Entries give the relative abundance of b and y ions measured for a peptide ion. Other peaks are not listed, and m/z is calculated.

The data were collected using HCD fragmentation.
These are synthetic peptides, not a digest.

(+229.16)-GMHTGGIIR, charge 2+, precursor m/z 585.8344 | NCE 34
175.119/100 [y1+]
287.192/13 [b1+]
288.203/7 [y2+]
385.694/76 [b6++]
418.232/27 [b2+]
442.237/57 [b7++]
442.742/24 [y8++]
498.779/21 [b8++]
515.330/14 [y5+]
555.291/28 [b3+]
616.378/19 [y6+]
656.339/7 [b4+]
713.360/6 [b5+]
753.437/26 [y7+]
770.382/23 [b6+]
883.466/44 [b7+]
884.477/26 [y8+]
996.550/40 [b8+]

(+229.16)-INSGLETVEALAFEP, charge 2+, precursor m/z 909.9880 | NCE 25
116.071/30 [y1+]
245.113/30 [y2+]
843.477/40 [b6+]
944.525/40 [b7+]
1043.593/80 [b8+]
1172.636/30 [b9+]
1243.673/100 [b10+]
1356.757/70 [b11+]
1427.794/90 [b12+]
1574.863/30 [b13+]

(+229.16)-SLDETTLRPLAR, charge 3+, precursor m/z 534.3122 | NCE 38
175.119/82 [y1+]
228.650/7 [y4++]
317.202/15 [b1+]
359.240/6 [y3+]
363.243/6 [y6++]
430.286/15 [b2+]
456.293/90 [y4+]
464.290/65 [y8++]
528.812/100 [y9++]
545.313/97 [b3+]
573.322/30 [b8++]
586.325/7 [y10++]
621.848/8 [b9++]
642.867/9 [y11++]
674.356/55 [b4+]
678.390/22 [b10++]
713.909/46 [b11++]
775.404/18 [b5+]
876.451/18 [b6+]

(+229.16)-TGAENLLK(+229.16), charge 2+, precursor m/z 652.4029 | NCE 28
331.218/36 [b1+]
376.276/100 [y1+]
388.239/15 [b2+]
459.276/28 [b3+]
489.360/46 [y2+]
588.319/49 [b4+]
602.444/19 [y3+]
702.362/26 [b5+]
716.487/49 [y4+]
815.446/41 [b6+]
845.529/18 [y5+]
928.530/43 [b7+]
973.588/24 [y7+]

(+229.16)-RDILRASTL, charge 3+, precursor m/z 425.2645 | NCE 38
132.102/53 [y1+]
193.639/24 [b1++]
233.150/17 [y2+]
251.153/100 [b2++]
307.695/10 [b3++]
364.237/17 [b4++]
386.271/6 [b1+]
442.287/6 [b5++]
477.806/4 [b6++]
501.298/13 [b2+]
521.322/23 [b7++]
547.320/15 [y5+]
614.382/8 [b3+]
660.404/23 [y6+]
727.466/4 [b4+]
773.488/23 [y7+]
888.515/7 [y8+]

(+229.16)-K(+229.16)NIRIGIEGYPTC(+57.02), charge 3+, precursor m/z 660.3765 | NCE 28
179.048/49 [y1+]
280.096/8 [y2+]
377.149/61 [y3+]
485.832/1 [b4++]
540.212/2 [y4+]
627.427/3 [b7++]
691.948/9 [b8++]
720.459/21 [b9++]
801.990/100 [b10++]
850.517/1 [b11++]
901.040/20 [b12++]